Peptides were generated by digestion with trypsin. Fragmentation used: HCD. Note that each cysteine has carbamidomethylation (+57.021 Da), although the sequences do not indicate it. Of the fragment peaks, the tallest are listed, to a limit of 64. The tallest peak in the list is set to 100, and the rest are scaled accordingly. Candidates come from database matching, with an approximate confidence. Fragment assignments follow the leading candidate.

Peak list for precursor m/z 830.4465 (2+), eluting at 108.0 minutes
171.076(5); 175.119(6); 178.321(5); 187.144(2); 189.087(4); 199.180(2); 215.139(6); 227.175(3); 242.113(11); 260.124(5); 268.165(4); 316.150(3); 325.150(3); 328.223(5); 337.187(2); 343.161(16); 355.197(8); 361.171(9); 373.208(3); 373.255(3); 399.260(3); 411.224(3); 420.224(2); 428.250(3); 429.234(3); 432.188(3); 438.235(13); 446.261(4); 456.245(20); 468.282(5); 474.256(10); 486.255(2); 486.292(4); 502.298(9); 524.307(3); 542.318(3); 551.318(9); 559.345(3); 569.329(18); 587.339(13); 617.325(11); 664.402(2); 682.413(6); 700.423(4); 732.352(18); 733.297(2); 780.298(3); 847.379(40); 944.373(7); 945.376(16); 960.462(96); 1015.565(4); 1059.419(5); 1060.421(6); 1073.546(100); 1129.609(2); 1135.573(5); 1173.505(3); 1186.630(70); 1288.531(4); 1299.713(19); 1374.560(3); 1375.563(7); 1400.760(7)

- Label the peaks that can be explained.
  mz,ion
175.119,y1 +R
373.255,y3 +VV
502.298,y4 +E
617.325,y5 +D
732.352,y6 +D
847.379,y7 +D
960.462,y8 +I
1073.546,y9 +I
1186.630,y10 +L
1299.713,y11 +L
1400.760,y12 +T
189.087,b2 +TS
260.124,b3 +A
361.171,b4 +T
474.256,b5 +L
587.339,b6 +L
700.423,b7 +I
171.076,b2-H2O
242.113,b3-H2O
343.161,b4-H2O
456.245,b5-H2O
569.329,b6-H2O
682.413,b7-H2O
446.261,a5
559.345,a6
187.144,internal-TL-CO
199.180,internal-LL-CO
215.139,internal-TL
227.175,internal-LL
328.223,internal-TLL
373.208,internal-SATL
399.260,internal-ATLL

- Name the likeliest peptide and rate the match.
    TSATLLIIDDDEVVR, near certain

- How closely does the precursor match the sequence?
  Theoretical m/z 830.4436; mass error +3.5 ppm.

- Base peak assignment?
  For m/z 1073.546, the assignment is y9: the last 9 residues (IIDDDEVVR), charge 1+.